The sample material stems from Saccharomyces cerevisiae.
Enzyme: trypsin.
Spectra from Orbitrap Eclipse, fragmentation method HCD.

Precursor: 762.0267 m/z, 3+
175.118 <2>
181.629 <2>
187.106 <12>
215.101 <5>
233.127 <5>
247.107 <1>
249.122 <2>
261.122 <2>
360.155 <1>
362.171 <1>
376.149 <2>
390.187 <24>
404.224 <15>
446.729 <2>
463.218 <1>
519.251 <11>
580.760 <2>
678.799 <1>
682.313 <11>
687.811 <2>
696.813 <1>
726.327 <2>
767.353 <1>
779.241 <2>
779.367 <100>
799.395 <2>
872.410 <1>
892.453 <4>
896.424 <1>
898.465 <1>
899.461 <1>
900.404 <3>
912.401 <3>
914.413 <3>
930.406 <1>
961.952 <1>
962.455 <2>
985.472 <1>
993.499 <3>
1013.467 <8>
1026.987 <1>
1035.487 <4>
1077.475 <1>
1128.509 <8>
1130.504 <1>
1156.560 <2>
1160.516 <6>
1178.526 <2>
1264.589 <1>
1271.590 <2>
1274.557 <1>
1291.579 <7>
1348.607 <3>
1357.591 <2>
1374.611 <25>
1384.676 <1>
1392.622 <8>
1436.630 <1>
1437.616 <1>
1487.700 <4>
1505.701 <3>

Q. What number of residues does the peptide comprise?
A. 19 residues in total.

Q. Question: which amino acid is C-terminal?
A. R (arginine).

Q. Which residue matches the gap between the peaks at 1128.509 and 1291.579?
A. The separation is 163.070, consistent with tyrosine (Y) at residue mass 163.063.

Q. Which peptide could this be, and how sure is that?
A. DVFTWNHLDYTIPYDGATR (confidence 0.99)

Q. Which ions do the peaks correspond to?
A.
175.118: y1
404.224: y4
519.251: y5
682.313: y6
779.367: y7
390.187: y7++
892.453: y8
446.729: y8++
993.499: y9
1156.560: y10
1271.590: y11
1384.676: y12
961.952: y16++
1035.487: y17++
215.101: b2
362.171: b3
463.218: b4
900.404: b7
1128.509: b9
1291.579: b10
1392.622: b11
696.813: b11++
1505.701: b12
1274.557: b10-NH3
1374.611: b11-H2O
687.811: b11-H2O++
1487.700: b12-H2O
187.106: a2
233.127: PY-CO internal
249.122: FT internal
261.122: PY internal
376.149: PYD internal
962.455: y16++ M+1

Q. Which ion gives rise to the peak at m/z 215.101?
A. The m/z 215.101 peak is b2, meaning the first 2 residues (DV), charge 1+.

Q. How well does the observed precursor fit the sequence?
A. Calculated m/z 762.0272 implies an error of -0.6 ppm.

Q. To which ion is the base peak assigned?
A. m/z: 779.367 | Ion: y7 | Description: the last 7 residues (PYDGATR), charge 1+

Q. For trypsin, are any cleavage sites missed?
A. None were missed.